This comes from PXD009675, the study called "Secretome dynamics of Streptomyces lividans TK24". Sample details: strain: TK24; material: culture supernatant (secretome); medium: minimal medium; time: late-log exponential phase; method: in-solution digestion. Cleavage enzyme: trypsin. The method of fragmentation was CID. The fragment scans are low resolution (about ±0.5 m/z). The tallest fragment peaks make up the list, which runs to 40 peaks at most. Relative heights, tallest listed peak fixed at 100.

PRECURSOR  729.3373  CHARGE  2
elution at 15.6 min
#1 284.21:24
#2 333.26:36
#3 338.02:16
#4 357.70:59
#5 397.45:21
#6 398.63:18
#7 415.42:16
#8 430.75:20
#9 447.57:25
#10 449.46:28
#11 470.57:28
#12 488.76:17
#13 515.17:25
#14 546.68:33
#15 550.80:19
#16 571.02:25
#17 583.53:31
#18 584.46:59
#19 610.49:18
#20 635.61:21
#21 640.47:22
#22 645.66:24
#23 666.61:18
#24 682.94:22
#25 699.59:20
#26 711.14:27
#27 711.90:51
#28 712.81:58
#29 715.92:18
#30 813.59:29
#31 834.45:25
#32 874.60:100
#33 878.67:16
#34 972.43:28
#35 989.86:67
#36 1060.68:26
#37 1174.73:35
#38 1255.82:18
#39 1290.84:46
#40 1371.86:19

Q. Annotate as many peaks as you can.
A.
333.26	y3 +SAR
447.57	y4 +N
546.68	y5 +V
645.66	y6 +V
874.60	y8 +ND
989.86	y9 +D
1060.68	y10 +A
1174.73	y11 +N
284.21	b3 +PAD
584.46	b6 +NAD
813.59	b8 +ND
1255.82	a13

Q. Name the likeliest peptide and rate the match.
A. PADNADNDVVNSAR (very strong, 99%)

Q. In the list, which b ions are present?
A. b3, b6 and b8.